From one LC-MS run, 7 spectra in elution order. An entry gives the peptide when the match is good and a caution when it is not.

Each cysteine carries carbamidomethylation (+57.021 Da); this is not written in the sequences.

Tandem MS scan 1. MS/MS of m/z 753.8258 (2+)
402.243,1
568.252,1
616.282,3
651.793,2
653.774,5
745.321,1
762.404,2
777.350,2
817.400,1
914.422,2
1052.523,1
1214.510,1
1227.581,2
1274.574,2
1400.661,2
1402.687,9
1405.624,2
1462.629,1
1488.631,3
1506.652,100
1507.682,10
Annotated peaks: y4 = 402.243; y12²⁺ = 653.774; parent-NH3²⁺ = 745.321; y7 = 777.350; y8 = 914.422; y13 = 1405.624; parent = 1506.652
Peptide call: TVGDGYHDEMGLGR
Probability: 90%
Alternatives: nothing close
Matched intensity: 73% | Measured neutral mass: 1505.637 Da

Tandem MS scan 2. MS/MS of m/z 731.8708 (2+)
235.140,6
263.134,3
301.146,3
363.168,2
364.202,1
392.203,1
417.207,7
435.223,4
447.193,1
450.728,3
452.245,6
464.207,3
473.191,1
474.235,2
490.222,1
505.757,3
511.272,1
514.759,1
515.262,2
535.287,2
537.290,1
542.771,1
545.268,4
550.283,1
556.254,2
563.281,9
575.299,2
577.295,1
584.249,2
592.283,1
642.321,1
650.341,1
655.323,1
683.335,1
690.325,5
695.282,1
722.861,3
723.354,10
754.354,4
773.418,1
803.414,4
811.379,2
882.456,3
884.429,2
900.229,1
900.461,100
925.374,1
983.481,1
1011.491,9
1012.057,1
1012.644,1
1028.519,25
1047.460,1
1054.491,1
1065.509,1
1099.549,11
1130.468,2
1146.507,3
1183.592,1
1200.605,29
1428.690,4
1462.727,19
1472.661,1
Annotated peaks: b4-H2O = 417.207; b4 = 435.223; y8²⁺ = 450.728; y9-H2O²⁺ = 505.757; y9²⁺ = 514.759; a5 = 535.287; b5-H2O = 545.268; b5 = 563.281; b6-H2O = 642.321; parent-H2O²⁺ = 722.861; parent-NH3²⁺ = 723.354; y7 = 803.414; y8-H2O = 882.456; y8 = 900.461; y9-NH3 = 1011.491; y9 = 1028.519; parent = 1462.727
Peptide call: TYIGQPVFGSEHK
Probability: 40%
Alternatives: nothing close
Measured neutral mass: 1461.727 Da

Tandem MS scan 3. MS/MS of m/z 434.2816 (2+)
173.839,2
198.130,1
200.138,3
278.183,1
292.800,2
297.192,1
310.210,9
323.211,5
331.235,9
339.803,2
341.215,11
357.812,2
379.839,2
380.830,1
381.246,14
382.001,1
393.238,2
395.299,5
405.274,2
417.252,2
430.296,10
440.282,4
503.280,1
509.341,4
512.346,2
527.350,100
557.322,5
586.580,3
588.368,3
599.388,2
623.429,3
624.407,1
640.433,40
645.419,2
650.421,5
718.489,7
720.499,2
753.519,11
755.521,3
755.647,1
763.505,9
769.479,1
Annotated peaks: no assignments
Peptide call: no reliable match
Measured neutral mass: 866.549 Da

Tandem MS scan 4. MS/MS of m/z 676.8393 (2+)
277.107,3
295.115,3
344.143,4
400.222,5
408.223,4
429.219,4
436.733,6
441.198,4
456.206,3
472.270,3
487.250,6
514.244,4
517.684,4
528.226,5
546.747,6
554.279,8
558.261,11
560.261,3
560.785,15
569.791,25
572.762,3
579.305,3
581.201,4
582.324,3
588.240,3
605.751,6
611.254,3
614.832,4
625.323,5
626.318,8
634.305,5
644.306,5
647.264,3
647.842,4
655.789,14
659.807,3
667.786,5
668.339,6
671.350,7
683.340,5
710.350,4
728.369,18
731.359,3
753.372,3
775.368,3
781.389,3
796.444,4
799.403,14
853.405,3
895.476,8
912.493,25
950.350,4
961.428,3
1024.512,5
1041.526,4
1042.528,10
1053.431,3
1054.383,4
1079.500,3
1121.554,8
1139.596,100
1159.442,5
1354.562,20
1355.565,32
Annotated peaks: no assignments
Peptide call: no confident match
Measured neutral mass: 1351.664 Da

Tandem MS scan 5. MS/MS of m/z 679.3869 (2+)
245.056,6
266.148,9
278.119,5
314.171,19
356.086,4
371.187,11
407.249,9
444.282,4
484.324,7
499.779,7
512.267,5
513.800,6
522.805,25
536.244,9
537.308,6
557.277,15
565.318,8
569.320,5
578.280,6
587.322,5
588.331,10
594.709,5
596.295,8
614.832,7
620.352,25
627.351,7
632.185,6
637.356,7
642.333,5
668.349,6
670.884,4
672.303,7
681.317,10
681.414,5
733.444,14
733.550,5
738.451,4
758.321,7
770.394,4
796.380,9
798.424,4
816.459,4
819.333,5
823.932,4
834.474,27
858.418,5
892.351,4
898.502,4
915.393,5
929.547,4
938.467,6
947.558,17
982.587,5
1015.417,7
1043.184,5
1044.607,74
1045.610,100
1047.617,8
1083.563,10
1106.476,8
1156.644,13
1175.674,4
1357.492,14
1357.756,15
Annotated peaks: b3 = 314.171; y9-H2O²⁺ = 513.800; y9²⁺ = 522.805; y10²⁺ = 587.322; y5 = 620.352; parent-NH3²⁺ = 670.884; b7 = 738.451; y7-H2O = 816.459; y7 = 834.474; y8-H2O = 929.547; y8 = 947.558; y9 = 1044.607; y10-NH3 = 1156.644
Peptide call: LAEPLTLCSIIK
Probability: 90%
Alternatives: nothing close
Matched intensity: 34% | Measured neutral mass: 1356.759 Da

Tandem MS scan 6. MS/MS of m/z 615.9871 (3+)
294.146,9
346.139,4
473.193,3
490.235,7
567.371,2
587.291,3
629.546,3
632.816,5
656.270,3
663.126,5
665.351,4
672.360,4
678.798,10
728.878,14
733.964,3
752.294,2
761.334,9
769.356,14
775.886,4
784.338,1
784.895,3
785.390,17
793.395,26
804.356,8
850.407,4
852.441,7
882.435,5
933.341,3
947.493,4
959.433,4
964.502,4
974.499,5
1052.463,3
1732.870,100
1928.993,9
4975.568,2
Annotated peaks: b11-H2O²⁺ = 632.816; y5 = 665.351; y12²⁺ = 728.878; b6 = 769.356; y13-NH3²⁺ = 784.895; y13²⁺ = 793.395; b7 = 882.435; y8-NH3 = 947.493; y8 = 964.502; y14 = 1732.870
Peptide call: IFENQHLLDATEIFR
Probability: 90%
Alternatives: nothing close
Matched intensity: 57% | Measured neutral mass: 1844.939 Da

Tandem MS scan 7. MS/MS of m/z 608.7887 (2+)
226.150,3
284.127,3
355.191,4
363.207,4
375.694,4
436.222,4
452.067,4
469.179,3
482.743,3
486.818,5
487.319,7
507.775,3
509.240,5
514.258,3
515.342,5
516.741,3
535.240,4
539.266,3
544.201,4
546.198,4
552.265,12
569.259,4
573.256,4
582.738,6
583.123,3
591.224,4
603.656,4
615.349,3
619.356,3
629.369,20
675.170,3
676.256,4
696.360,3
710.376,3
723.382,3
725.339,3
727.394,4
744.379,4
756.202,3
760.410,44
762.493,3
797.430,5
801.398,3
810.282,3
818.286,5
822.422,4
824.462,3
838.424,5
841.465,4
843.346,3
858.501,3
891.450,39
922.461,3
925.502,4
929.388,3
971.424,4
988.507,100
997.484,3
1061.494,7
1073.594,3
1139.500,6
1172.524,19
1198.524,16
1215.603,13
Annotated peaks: y9²⁺ = 552.265; y5 = 629.369; y6 = 760.410; y7 = 891.450; b8 = 929.388; y8 = 988.507
Peptide call: [+42.0106]-ADPMMNNILR
Probability: 85%
Alternatives: nothing close
Matched intensity: 46% | Measured neutral mass: 1215.563 Da

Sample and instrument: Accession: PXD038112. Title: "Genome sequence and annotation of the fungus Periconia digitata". The sample analysed here came from Periconia digitata. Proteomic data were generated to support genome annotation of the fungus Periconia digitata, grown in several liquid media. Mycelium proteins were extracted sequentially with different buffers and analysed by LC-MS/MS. Conditions of this sample: strain: Y3 (CNCM I-4278); material: mycelium. Peptides were produced with trypsin as the protease. Run on timsTOF Pro.